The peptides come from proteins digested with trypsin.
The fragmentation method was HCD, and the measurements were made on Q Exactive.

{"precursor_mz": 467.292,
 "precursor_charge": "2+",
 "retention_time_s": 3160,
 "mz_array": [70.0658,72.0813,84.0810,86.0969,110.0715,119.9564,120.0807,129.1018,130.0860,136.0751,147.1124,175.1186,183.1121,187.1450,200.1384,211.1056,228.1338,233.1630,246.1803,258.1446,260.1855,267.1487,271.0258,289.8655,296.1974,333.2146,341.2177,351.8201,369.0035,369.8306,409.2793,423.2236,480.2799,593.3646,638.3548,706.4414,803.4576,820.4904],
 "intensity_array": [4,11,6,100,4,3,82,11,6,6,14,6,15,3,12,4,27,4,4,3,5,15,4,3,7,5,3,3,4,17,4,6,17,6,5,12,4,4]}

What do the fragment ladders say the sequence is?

The precursor is at m/z 467.292, its charge is 2+, and its neutral mass is 932.569 Da.

y fragments, read from the C-terminus, starting with one water and one proton (19.018):
y1 147.1124: +128.0946 = K
y2 246.1803: +99.0679 = V
y3 333.2146: +87.0343 = S
y4 480.2799: +147.0653 = F
y5 593.3646: +113.0847 = L/I
y6 706.4414: +113.0768 = L/I
y7 820.4904: +114.0490 = N
From the end of the y ladder to the whole peptide (MH+): 113.09 = L/I

b ladder (N-terminus first), start = proton (1.007):
b2 228.1338: +227.1265 = maybe A + R, or L/I + N, or Q + V; order not shown
b3 341.2177: +113.0839 = L/I

Calculated mass 932.570 Da; matched peptide LNLLFSVK. These steps cannot tell L from I.

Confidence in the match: very high
Annotated peaks: Imm-V at 72.08, Imm-K-NH3 at 84.08, Imm-L/I at 86.10, Imm-F at 120.08, y1-H2O at 129.10, y1-NH3 at 130.09, y1 at 147.11, a2 at 200.14, b2-NH3 at 211.11, b2 at 228.13, y2 at 246.18, y3 at 333.21, b3 at 341.22, y4 at 480.28, y5 at 593.36, y6 at 706.44, y7-NH3 at 803.46, y7 at 820.49